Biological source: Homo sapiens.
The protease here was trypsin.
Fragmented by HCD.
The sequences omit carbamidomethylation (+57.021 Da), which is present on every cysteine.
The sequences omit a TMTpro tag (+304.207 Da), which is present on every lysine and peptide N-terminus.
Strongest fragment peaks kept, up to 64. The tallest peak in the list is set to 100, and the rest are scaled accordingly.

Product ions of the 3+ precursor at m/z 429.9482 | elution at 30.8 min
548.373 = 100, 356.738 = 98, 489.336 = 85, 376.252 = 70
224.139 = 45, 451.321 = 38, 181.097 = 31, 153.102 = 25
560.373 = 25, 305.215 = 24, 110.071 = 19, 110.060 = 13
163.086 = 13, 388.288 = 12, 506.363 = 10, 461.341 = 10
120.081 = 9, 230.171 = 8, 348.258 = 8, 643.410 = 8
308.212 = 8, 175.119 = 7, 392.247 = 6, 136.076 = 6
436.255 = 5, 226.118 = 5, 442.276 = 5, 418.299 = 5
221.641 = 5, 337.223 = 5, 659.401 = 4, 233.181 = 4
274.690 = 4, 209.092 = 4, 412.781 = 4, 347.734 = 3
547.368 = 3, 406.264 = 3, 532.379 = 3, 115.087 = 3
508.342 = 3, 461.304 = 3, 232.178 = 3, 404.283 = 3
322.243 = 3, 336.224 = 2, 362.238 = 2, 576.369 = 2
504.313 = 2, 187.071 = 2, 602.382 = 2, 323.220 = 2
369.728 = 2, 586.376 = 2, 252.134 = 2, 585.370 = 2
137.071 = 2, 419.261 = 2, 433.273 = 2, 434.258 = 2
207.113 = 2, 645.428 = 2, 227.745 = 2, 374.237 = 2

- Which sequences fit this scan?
  ALAT[Dehydrated]PPK
Assignment confidence: 90%

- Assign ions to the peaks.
  m/z 451.32: y1
m/z 548.37: y2
m/z 274.69: y2^2+
m/z 645.43: y3
m/z 323.22: y3^2+
m/z 376.25: b1
m/z 489.34: b2
m/z 560.37: b3
m/z 643.41: b4
m/z 348.26: a1
m/z 461.34: a2
m/z 532.38: a3
m/z 153.10: internal T[Dehydrated]P-28
m/z 163.09: internal T[Dehydrated]P-18
m/z 181.10: internal T[Dehydrated]P
m/z 252.13: internal AT[Dehydrated]P
m/z 305.22: whole tag

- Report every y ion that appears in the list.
  y1, y2 and y3.

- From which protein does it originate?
  PDZ and LIM domain protein 2 (PDLIM2, Q96JY6), residues 276 to 282.

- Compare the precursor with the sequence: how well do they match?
  Computed m/z 429.9475, giving +1.6 ppm error.

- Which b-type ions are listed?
  b1, b2, b3 and b4.